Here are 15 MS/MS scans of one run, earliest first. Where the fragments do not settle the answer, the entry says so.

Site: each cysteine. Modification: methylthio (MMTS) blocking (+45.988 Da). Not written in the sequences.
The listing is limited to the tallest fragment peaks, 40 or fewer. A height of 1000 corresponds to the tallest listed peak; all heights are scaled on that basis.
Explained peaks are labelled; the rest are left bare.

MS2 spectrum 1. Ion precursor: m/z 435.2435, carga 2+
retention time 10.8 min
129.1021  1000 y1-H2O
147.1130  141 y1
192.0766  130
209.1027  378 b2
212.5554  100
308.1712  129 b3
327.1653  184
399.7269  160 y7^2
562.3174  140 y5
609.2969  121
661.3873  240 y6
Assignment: AHVSTQVK
Probability correct: 90%

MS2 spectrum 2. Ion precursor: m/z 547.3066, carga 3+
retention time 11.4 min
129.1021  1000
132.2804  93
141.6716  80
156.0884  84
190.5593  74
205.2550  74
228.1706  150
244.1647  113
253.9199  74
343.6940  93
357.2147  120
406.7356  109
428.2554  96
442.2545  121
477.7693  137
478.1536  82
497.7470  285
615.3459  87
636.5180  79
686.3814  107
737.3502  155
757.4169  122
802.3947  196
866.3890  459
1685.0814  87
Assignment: no reliable match

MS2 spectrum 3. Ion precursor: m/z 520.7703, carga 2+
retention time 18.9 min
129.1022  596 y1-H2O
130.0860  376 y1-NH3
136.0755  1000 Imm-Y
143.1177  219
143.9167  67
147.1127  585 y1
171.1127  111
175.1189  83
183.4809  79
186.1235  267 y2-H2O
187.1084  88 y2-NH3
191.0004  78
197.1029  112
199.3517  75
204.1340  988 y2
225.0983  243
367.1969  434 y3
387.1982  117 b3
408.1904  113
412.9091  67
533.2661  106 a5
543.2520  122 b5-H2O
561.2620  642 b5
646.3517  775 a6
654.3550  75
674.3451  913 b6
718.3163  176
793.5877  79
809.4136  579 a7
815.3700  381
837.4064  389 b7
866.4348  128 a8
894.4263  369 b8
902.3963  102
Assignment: RTESSIYGK
Probability correct: 95%

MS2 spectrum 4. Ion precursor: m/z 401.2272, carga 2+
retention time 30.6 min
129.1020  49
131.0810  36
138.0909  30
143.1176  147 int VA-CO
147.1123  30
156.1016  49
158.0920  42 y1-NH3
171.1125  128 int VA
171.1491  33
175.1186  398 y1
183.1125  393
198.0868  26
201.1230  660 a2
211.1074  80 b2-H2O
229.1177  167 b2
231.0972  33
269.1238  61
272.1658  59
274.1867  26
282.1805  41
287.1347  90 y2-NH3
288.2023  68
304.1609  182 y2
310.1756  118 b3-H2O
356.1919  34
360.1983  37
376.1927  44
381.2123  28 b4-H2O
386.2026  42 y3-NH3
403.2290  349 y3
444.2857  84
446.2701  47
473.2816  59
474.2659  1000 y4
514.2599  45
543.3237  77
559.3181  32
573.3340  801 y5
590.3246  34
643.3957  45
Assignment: EVVAVER
Probability correct: 95%

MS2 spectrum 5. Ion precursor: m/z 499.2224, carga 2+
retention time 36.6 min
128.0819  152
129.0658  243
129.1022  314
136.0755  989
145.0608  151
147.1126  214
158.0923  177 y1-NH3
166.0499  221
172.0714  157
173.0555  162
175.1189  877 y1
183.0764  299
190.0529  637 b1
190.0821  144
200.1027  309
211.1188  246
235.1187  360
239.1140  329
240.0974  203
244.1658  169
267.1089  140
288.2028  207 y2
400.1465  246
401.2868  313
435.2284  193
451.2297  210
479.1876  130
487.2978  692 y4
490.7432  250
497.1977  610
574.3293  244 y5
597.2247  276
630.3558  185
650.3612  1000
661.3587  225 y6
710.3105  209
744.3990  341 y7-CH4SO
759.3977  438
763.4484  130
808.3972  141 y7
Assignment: [Acetyl]-M[Oxidation]M[Oxidation]SSAQLR
Probability correct: 85%
Next best: none of these, probability 15%

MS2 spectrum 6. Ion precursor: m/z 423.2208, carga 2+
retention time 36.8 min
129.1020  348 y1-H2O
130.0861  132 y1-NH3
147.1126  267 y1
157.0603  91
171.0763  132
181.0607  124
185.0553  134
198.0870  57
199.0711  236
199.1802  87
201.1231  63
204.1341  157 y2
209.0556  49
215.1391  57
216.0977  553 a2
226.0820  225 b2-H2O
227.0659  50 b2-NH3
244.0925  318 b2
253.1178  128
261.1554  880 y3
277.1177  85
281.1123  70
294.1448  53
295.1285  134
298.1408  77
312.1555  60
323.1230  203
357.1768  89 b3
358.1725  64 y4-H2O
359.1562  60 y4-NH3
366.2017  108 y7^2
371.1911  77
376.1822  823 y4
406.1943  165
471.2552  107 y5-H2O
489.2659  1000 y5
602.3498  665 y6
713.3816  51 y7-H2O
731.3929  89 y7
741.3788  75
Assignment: NELLDGGK
Probability correct: 99%

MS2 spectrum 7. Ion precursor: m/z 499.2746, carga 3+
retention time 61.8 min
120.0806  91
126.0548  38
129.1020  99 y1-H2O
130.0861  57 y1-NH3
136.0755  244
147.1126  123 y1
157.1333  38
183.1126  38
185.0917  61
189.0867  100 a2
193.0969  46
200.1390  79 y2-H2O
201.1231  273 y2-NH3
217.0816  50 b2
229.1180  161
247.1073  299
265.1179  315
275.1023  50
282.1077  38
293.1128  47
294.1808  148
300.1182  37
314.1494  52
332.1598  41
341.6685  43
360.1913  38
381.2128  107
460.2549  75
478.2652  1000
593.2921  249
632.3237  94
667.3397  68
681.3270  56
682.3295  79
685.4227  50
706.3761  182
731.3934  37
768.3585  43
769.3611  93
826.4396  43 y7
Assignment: SENILLTHELQAK
Probability correct: 75%
Next best: none of these, probability 25%

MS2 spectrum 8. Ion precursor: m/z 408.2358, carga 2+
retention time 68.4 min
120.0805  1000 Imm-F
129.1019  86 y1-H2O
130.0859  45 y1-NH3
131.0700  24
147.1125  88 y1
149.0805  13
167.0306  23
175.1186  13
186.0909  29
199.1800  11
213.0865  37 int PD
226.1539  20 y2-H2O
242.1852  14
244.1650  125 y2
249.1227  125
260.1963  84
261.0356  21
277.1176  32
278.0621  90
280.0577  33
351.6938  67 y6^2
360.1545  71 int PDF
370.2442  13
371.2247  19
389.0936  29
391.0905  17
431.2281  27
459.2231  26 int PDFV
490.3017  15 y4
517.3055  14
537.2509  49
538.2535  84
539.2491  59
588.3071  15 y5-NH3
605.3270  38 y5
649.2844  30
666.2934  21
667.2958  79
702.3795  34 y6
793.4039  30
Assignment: LPDFVPK
Probability correct: 85%
Next best: none of these, probability 15%

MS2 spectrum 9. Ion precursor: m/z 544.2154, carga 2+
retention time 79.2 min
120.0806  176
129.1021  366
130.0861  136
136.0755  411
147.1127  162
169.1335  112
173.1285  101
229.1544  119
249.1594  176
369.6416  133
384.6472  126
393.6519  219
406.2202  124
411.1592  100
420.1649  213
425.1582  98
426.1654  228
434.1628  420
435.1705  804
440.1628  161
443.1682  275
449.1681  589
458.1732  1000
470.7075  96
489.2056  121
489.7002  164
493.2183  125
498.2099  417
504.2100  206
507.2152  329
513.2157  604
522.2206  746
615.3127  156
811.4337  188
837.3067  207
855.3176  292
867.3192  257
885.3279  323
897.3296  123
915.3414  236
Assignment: no confident match

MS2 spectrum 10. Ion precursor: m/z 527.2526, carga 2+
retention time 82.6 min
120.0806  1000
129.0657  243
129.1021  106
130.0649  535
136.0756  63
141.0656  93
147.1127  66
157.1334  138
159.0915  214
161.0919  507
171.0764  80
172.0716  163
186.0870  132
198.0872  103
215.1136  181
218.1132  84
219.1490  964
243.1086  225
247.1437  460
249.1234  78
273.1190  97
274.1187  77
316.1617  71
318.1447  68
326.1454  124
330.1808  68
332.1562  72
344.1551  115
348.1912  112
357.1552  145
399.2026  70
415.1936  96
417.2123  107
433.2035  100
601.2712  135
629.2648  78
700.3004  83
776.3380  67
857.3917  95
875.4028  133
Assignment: unknown

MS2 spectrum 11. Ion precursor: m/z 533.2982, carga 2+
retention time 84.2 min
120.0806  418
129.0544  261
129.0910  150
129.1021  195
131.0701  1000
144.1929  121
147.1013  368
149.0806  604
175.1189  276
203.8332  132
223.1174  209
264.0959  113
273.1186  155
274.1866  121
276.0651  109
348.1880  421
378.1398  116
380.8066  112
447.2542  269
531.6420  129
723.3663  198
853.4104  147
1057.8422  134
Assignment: not identified

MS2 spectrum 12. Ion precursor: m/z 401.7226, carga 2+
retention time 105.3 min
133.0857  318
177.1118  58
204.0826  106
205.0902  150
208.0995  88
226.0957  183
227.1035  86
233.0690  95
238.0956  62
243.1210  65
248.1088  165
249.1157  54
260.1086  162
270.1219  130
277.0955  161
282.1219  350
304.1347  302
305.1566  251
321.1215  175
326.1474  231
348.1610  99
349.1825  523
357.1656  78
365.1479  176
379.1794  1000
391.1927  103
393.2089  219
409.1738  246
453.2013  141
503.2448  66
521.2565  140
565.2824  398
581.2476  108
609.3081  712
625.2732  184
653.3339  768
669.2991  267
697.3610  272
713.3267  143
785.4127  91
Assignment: not identified

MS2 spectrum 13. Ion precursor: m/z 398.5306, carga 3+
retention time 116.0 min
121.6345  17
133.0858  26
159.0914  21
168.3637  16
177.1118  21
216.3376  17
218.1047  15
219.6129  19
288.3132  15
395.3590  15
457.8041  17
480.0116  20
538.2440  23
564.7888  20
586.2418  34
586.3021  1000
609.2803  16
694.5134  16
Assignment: no confident match

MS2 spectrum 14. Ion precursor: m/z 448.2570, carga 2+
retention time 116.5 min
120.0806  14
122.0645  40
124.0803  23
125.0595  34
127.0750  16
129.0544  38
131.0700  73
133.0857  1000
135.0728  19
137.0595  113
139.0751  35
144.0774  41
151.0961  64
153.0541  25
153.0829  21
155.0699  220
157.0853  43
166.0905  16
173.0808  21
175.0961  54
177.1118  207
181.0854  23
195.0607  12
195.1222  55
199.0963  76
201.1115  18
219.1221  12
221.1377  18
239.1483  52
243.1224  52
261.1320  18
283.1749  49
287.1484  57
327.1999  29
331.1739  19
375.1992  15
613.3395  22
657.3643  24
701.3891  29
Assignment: no confident match

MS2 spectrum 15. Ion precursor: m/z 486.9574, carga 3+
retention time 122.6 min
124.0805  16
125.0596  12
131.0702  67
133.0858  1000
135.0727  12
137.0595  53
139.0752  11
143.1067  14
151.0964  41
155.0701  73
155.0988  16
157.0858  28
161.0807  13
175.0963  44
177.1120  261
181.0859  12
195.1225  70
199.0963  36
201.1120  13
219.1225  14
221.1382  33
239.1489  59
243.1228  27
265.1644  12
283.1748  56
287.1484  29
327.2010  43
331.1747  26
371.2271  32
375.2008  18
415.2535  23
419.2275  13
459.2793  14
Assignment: none found

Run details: organism=Marchantia polymorpha. Protease: trypsin. Instrument used: Orbitrap Exploris 480. Fragmentation used: HCD.